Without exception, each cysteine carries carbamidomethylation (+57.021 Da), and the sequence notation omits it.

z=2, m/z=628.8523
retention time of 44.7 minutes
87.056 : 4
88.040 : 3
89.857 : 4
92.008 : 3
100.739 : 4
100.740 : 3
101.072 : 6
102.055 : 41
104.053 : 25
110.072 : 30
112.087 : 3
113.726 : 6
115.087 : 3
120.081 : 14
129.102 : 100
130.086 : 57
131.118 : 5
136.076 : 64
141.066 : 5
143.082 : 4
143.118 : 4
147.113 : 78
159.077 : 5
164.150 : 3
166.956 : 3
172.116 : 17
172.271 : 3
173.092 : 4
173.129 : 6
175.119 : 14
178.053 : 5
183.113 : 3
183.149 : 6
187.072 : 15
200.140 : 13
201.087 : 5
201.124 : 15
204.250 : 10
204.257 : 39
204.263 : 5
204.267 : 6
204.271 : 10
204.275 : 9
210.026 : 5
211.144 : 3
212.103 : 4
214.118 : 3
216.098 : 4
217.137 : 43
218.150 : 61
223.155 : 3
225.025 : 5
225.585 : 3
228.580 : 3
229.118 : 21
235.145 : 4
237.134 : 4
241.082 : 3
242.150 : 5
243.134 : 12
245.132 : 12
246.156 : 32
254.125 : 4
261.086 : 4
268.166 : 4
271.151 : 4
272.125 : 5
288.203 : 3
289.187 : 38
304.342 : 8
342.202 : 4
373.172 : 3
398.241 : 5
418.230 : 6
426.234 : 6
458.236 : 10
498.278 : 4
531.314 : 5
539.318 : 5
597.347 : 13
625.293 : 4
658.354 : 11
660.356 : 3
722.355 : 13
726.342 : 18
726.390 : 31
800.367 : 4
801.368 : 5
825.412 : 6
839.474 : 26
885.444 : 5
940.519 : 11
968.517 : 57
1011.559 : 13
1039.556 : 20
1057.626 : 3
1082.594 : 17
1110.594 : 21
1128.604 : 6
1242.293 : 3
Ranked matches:
1. NRLNVELEAAK	99%
Modified residues: none | Molecular formula: C53H93N17O18 | Theoretical neutral mass: 1255.6884 Da | Neutral mass: 1255.690 Da
Identified fragments:
  87.056 a1
  102.055 imm(E)
  112.087 imm(R-NH3)
  129.102 y1-H2O
  130.086 y1-NH3
  147.113 y1
  200.140 y2-H2O
  201.124 y2-NH3
  218.150 y2
  254.125 b2-NH3
  271.151 b2
  272.125 EAA internal
  289.187 y3
  342.202 VEL internal
  418.230 y4
  498.278 b4
  531.314 y5
  597.347 b5
  660.356 y6
  726.390 b6
  839.474 b7
  940.519 a8
  968.517 b8
  1011.559 a9
  1039.556 b9
  1082.594 a10
  1110.594 b10

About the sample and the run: Digest: trypsin. The instrument in this experiment was Q Exactive.